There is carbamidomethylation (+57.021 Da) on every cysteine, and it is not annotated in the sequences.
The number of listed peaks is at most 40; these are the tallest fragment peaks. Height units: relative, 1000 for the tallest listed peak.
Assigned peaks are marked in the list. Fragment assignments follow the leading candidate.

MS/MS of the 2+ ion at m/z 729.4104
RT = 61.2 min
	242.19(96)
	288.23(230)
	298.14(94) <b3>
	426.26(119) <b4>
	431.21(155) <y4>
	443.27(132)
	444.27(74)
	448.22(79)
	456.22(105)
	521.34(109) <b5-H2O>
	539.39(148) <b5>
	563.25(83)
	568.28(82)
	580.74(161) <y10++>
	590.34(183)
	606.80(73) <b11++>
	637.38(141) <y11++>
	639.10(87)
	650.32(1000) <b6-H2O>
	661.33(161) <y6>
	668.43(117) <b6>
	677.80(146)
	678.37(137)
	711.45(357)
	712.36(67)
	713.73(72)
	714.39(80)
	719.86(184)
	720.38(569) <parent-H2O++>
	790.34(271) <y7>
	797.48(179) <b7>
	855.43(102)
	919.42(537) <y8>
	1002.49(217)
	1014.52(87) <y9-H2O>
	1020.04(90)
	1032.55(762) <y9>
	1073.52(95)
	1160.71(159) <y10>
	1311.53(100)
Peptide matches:
- LALKLEETENAVK 0.99
PTMs: none
Molecular formula: C64H112N16O22
Calculated monoisotopic mass: 1456.8137 Da
Precursor error: -5.1 ppm
Bonds covered: 8 of 12
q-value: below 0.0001
Source protein: Uncharacterized protein (AB1Y20_012916, A0AB34IMQ0)
Location: 63-75
Protein's organism: Prymnesium parvum
Stretches of unproven order: L1-A2, T8-E9, N10-A11, V12-K13

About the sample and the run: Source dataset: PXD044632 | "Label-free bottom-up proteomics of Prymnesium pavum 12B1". Biological source: Prymnesium parvum. Recorded for this sample: strain: 12B1; material: lyophilized cell pellet; extract: tryptic peptides (urea/SDS lysate). Enzyme: trypsin. For these measurements the instrument was Orbitrap Fusion and fragmentation was done by CID. The fragment scans are low resolution (about ±0.5 m/z).